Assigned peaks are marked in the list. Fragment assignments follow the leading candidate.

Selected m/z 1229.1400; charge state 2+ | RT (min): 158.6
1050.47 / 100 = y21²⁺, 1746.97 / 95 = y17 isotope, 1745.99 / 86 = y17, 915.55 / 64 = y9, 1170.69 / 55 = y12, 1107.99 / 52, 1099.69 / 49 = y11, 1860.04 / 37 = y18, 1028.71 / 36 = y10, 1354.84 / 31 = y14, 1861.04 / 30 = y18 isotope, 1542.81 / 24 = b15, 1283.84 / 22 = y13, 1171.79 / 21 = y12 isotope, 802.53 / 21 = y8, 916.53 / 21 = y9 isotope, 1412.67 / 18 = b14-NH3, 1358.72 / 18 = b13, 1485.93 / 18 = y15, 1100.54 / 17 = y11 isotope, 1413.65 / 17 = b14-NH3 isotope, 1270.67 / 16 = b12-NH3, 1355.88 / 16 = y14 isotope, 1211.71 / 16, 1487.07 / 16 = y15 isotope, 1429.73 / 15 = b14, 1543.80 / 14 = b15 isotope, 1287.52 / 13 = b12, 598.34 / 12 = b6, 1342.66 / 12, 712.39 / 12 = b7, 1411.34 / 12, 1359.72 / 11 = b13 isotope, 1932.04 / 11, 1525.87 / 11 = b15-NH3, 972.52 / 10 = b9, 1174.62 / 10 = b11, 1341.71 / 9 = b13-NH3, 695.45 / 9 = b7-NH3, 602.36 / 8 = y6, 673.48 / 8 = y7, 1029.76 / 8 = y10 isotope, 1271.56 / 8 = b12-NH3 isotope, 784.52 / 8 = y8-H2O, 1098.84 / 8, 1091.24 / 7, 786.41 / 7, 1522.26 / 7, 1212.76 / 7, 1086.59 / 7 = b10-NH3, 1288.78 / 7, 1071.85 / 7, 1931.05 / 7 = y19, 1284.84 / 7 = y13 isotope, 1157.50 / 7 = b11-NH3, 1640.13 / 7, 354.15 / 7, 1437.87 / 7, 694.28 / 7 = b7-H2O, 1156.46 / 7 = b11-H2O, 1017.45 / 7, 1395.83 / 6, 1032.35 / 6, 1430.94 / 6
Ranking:
1) SVD(cam)PAANPYMALAAILEAGLDGIK (20%)
2) (cam)-SVDPAANPYMALAAILEAGLDGIK (20%)
3) another sequence or form (60%)
Observed mass: 2456.265 Da

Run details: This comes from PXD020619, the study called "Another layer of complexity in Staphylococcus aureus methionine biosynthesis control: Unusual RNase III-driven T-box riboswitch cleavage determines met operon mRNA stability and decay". The sample was taken from Staphylococcus aureus subsp. aureus str. Newman. Sample details: strain: Newman; material: cells; medium: chemically defined medium without methionine; treatment: methionine addition after methionine deprivation; dose: 10 mM methionine; time: 240 min after methionine addition; method: Orbitrap Elite, label-free. enzyme=trypsin. Precursor fragmentation: CID. The fragment scans are low resolution (about ±0.5 m/z).